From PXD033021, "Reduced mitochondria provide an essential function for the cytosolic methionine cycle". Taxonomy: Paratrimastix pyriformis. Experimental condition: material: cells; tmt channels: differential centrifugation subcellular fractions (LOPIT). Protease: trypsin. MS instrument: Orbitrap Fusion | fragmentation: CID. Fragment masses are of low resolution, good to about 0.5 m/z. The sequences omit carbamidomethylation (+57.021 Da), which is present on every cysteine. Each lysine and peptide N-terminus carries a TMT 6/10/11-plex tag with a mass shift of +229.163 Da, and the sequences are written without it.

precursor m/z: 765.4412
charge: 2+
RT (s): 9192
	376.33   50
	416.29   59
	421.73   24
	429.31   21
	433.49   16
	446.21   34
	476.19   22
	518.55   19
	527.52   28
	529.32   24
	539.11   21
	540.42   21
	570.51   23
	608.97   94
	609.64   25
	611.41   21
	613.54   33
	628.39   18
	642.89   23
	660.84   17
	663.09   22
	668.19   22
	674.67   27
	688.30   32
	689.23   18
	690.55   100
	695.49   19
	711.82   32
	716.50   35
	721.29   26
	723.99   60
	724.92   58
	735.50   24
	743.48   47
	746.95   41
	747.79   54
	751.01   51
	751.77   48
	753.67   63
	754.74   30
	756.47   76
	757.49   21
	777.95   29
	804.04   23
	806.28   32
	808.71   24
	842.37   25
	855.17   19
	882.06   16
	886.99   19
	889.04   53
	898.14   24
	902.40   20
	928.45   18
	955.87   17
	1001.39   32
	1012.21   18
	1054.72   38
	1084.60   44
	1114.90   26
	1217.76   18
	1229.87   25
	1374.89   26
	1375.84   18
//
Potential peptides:
#1 ADLLEALEGTLR (99%)
PTMs: only the fixed ones; Monoisotopic mass: 1528.8664 Da; Intensity explained: 17%; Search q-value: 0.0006; Taxon: Paratrimastix pyriformis; Observed mass: 1528.868 Da; Order taken from the database: A1-D2, L4-A6, L7-E8, G9-R12
Ions assigned:
446.21: y4+
688.30: y6+ +LE
1001.39: y9+ +LEA
416.29: b2+ +AD
529.32: b3+ +L
842.37: b6+ +LEA
1084.60: b8+ +LE
756.47: precursor-H2O++
689.23: y6+ isotope